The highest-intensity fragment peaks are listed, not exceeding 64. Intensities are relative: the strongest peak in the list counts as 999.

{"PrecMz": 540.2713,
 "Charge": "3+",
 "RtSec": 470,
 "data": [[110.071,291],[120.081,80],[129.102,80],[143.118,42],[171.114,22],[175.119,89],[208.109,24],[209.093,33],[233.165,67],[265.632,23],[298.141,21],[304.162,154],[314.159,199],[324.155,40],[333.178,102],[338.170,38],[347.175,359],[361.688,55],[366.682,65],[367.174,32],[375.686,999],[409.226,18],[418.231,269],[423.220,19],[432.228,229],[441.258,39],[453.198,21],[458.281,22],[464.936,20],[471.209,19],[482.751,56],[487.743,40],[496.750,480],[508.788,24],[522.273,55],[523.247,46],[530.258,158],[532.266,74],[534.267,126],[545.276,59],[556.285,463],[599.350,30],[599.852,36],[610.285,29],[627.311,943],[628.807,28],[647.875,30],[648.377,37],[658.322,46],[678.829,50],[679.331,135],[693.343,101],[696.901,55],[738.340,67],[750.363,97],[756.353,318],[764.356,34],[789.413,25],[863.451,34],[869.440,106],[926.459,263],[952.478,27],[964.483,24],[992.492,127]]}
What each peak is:
| m/z | ion |
|---|---|
| 375.686 | b7^2 |
| 627.311 | y5 |
| 496.750 | b9^2 |
| 556.285 | b5 |
| 347.175 | b6^2 |
| 756.353 | y6 |
| 110.071 | immonium H |
| 926.459 | y8 |
| 432.228 | b8^2 |
| 314.159 | y5^2 |
| 530.258 | y4 |
| 304.162 | y2 |
| 992.492 | b9 |
| 534.267 | parent-H2O^3 |
| 869.440 | y7 |
| 693.343 | b6 |
| 750.363 | b7 |
| 175.119 | y1 |
| 532.266 | y9^2 |
| 738.340 | y6-H2O |
| 366.682 | b7-H2O^2 |
| 545.276 | b10^2 |
| 658.322 | b12^2 |
| 143.118 | internal-AV-CO |
| 324.155 | internal-EPP |
| 487.743 | b9-H2O^2 |
| 441.258 | b4 |
| 338.170 | b6-H2O^2 |
| 863.451 | b8 |
| 367.174 | b7-NH3^2 |
| 610.285 | y5-NH3 |
| 265.632 | y4^2 |
| 171.114 | internal-AV |
| 453.198 | internal-EPPE |
| 423.220 | b8-H2O^2 |
Call: RNAVDHGIEPPEER [0.99]
Calculated monoisotopic mass: 1617.7859 Da
Mass error: +3.8 ppm
Explained intensity: 80%
Cleavages seen: 9 of 13

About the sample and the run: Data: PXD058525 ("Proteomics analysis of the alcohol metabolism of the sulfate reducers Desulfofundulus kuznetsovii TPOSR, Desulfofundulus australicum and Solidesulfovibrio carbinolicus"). Protein cleavage by trypsin. Mass spectrometer: Orbitrap Exploris 480. Fragmentation method: HCD.